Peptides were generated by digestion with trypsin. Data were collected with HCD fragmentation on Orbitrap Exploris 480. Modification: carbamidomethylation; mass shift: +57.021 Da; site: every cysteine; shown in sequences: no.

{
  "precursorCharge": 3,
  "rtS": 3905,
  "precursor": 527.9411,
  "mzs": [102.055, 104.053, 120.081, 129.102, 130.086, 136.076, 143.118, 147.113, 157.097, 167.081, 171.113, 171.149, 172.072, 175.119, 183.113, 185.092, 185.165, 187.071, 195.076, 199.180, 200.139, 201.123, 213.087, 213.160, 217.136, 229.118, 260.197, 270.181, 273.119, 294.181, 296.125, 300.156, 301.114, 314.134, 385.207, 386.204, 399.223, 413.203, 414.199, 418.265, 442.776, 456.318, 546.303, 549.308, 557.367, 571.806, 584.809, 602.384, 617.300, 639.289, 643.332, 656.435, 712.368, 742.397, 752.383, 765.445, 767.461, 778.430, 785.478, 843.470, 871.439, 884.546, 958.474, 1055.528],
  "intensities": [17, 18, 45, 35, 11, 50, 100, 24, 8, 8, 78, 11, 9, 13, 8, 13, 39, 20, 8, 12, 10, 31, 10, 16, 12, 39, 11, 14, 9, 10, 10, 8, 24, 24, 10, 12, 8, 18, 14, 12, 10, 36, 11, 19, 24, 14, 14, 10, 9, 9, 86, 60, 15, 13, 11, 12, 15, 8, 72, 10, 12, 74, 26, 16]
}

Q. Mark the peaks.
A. 175.119 = y1 +R, 643.332 = y5, 742.397 = y6 +V, 871.439 = y7 +E, 958.474 = y8 +S, 1055.528 = y9 +P, 584.809 = y10 2+ +L, 172.072 = b3 +GGG, 301.114 = b4 +E, 414.199 = b5 +I, 273.119 = a4, 386.204 = a5, 102.055 = imm E, 120.081 = imm F

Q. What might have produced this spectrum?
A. GGGEILPSEVPHFSR, 0.99

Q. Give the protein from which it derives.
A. Na(+)-translocating NADH-quinone reductase subunit F (nqrF, Q8A8L2, Bacteroides thetaiotaomicron), residues 84 to 98 (other genes whose proteins hold it: 2).

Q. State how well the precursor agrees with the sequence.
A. m/z (calc) = 527.9388; error = +4.3 ppm.

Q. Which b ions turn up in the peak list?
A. b3, b4 and b5.

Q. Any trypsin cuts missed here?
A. There are none.